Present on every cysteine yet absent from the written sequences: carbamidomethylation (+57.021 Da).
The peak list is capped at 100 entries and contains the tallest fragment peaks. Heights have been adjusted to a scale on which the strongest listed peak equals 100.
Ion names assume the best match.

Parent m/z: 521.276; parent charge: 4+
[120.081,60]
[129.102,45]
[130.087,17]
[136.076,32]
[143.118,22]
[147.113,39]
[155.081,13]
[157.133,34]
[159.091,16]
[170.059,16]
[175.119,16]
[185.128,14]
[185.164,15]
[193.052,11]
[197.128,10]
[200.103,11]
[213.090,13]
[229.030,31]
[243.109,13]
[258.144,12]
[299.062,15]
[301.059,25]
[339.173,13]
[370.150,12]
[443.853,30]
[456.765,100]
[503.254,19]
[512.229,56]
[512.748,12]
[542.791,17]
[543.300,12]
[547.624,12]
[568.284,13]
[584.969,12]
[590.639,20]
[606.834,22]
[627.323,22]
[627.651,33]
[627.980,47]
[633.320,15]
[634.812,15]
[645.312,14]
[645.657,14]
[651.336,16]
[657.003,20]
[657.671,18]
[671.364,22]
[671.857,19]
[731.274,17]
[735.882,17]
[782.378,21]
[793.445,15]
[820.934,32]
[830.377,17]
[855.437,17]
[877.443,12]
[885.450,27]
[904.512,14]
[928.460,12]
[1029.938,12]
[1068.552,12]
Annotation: 175.119 (y1 +R), 456.765 (y7^2), 542.791 (y9^2 +GD), 606.834 (y10^2 +K), 671.364 (y11^2 +E), 735.882 (y12^2 +E), 820.934 (y14^2 +GL), 547.624 (y14^3), 885.450 (y15^2 +E), 590.639 (y15^3), 633.320 (y16^3 +Q), 657.003 (y17^3 +A), 185.128 (b2 +IA), 157.133 (a2)
Top hit: IAQEGLEEKGDPEELLRR
Assignment confidence: 99%
Theoretical neutral mass: 2081.0753 Da
Bond coverage: 10 of 17
Organism: Homo sapiens
Observed mass: 2081.075 Da
Order taken from the database: G5-L6, G10-D11, P12-R17

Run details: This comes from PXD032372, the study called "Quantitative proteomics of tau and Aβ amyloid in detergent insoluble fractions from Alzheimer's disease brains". Sample from Homo sapiens. Sample conditions: material: frontal cortex; clinical group: Alzheimer's disease. The proteins were cleaved with trypsin. Fragment spectra were generated by HCD and measured on Orbitrap Eclipse.